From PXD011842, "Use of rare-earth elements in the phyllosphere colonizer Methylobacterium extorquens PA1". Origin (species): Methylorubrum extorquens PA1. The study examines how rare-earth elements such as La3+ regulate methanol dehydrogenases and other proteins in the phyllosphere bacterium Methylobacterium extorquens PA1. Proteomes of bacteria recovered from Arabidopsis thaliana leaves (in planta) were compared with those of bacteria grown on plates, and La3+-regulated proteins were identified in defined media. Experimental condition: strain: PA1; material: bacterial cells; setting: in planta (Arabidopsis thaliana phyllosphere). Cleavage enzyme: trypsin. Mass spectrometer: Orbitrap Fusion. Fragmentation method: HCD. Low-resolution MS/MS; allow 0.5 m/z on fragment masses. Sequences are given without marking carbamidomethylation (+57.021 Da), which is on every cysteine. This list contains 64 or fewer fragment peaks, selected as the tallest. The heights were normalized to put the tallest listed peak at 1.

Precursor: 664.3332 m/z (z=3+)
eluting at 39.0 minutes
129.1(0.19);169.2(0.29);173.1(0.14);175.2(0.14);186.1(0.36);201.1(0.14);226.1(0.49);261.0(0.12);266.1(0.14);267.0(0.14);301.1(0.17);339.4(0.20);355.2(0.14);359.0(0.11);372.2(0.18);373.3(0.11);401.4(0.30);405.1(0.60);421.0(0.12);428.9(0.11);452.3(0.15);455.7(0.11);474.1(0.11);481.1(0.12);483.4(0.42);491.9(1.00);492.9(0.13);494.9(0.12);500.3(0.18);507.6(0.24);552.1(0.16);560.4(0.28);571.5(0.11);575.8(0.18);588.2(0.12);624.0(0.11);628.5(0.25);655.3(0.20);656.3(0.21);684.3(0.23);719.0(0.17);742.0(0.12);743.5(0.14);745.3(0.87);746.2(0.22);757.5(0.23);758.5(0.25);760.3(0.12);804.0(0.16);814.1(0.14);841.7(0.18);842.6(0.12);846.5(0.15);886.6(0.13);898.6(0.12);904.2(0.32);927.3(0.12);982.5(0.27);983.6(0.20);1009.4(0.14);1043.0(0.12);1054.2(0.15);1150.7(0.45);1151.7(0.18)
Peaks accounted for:
- 169.2: b2-NH3
- 175.2: y1
- 186.1: b2
- 301.1: b3
- 401.4: y3
- 483.4: y4-NH3
- 491.9: y8 2+
- 500.3: y4
- 575.8: y10 2+
- 628.5: y5
- 745.3: y13 2+
- 757.5: y6
- 982.5: y8
- 983.6: y8 isotope
- 1009.4: b10
- 1150.7: y10
- 1151.7: y10 isotope
Best candidate: GQDSDPKLPAPQEQVPER
Probability: 99%
Mods: none
Chemical formula: C84H135N25O31
Precursor error: +1.1 ppm
Backbone bonds with an ion: 10 of 17
Precursor neutral mass: 1989.978 Da